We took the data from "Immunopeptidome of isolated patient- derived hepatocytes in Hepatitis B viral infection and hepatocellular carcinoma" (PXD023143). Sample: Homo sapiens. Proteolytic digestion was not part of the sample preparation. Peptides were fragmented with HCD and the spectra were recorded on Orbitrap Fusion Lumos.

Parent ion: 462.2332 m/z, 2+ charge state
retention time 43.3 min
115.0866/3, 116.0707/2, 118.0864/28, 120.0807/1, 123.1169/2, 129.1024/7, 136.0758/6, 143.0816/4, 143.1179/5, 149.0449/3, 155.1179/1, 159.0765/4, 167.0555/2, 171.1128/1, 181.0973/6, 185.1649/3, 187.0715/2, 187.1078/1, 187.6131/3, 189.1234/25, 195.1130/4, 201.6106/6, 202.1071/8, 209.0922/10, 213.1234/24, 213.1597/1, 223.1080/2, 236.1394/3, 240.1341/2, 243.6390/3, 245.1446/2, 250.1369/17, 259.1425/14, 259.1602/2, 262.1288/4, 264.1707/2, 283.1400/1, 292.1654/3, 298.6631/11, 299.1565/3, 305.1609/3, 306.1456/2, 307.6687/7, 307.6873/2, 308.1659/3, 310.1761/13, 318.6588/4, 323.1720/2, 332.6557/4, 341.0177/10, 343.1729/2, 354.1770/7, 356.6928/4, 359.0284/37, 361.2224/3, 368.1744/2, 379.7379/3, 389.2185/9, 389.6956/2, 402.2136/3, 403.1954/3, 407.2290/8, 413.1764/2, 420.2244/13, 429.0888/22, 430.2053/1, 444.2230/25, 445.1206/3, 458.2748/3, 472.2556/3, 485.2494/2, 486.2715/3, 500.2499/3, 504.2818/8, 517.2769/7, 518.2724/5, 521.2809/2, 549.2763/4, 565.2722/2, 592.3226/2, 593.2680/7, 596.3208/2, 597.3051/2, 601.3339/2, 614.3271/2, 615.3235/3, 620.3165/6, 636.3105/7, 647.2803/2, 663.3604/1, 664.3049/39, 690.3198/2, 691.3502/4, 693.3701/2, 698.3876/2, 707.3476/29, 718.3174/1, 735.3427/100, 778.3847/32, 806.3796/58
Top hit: DARSYAAAV (confident, 99%)
Mods: none | Theoretical neutral mass: 922.4508 Da | Mass error: +1.1 ppm | Share of listed intensity explained: 46% | Backbone bonds with an ion: 7 of 8 | Observed mass: 922.452 Da
Peak annotations:
mz,ion
118.0864,y1
136.0758,imm Y
159.0765,a2
171.1128,y2-18
187.0715,b2
189.1234,y2
306.1456,int. YAA
332.6557,b6^2
343.1729,b3
368.1744,b7^2
413.1764,b4-17
430.2053,b4
565.2722,a5
593.2680,b5
636.3105,a6
647.2803,b6-17
664.3049,b6
707.3476,a7
718.3174,b7-17
735.3427,b7
778.3847,a8
806.3796,b8